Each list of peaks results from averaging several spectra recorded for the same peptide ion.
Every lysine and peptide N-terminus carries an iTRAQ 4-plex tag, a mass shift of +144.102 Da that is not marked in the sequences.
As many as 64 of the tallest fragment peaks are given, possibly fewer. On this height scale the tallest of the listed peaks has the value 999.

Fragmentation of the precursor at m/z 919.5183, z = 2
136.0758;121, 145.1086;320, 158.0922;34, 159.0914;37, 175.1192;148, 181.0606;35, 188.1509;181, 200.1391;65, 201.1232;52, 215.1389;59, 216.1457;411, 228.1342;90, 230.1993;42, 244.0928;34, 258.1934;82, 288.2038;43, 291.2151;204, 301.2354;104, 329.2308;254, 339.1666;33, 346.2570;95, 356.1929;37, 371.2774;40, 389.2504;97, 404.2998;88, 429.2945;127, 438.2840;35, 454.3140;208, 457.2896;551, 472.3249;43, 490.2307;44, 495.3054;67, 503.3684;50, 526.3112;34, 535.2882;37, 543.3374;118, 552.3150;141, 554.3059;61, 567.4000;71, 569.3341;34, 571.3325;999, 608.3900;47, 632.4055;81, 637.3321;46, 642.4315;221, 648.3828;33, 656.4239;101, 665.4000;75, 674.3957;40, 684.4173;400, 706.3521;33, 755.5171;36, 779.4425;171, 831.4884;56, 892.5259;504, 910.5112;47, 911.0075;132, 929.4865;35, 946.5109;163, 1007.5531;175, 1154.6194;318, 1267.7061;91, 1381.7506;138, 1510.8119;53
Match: AIQNIFDINLYTLR
Certainty: 99%
Mods: only the fixed ones
Molecular formula: C82[13C]3H136N21[15N]O23
Calculated monoisotopic mass: 1837.0220 Da
Bond coverage: 13 of 13
Order not fixed by the main ion series: none
Fragment matches:
136.0758;121 [Imm-Y], 145.1086;320 [cleaved tag], 158.0922;34 [y1-NH3], 159.0914;37 [?], 175.1192;148 [y1], 181.0606;35 [?], 188.1509;181 [a1], 200.1391;65 [internal NI-CO], 201.1232;52 [?], 215.1389;59 [internal TL], 216.1457;411 [b1], 228.1342;90 [internal NI], 230.1993;42 [?], 244.0928;34 [?], 258.1934;82 [?], 288.2038;43 [y2], 291.2151;204 [?], 301.2354;104 [a2], 329.2308;254 [b2], 339.1666;33 [?], 346.2570;95 [?], 356.1929;37 [internal IQN], 371.2774;40 [?], 389.2504;97 [y3], 404.2998;88 [?], 429.2945;127 [a3], 438.2840;35 [?], 454.3140;208 [?], 457.2896;551 [b3], 472.3249;43 [?], 490.2307;44 [internal NIFD], 495.3054;67 [?], 503.3684;50 [?], 526.3112;34 [?], 535.2882;37 [y4-NH3], 543.3374;118 [a4], 552.3150;141 [y4], 554.3059;61 [b4-NH3], 567.4000;71 [?], 569.3341;34 [?], 571.3325;999 [b4], 608.3900;47 [?], 632.4055;81 [?], 637.3321;46 [?], 642.4315;221 [?], 648.3828;33 [?], 656.4239;101 [a5], 665.4000;75 [y5], 674.3957;40 [?], 684.4173;400 [b5], 706.3521;33 [?], 755.5171;36 [?], 779.4425;171 [y6], 831.4884;56 [b6], 892.5259;504 [y7], 910.5112;47 [precursor-H2O(2+)], 911.0075;132 [precursor-NH3(2+)], 929.4865;35 [b7-NH3], 946.5109;163 [b7], 1007.5531;175 [y8], 1154.6194;318 [y9], 1267.7061;91 [y10], 1381.7506;138 [y11], 1510.8119;53 [?]

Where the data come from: Taxon: Plasmodium falciparum. Fragmentation used: HCD.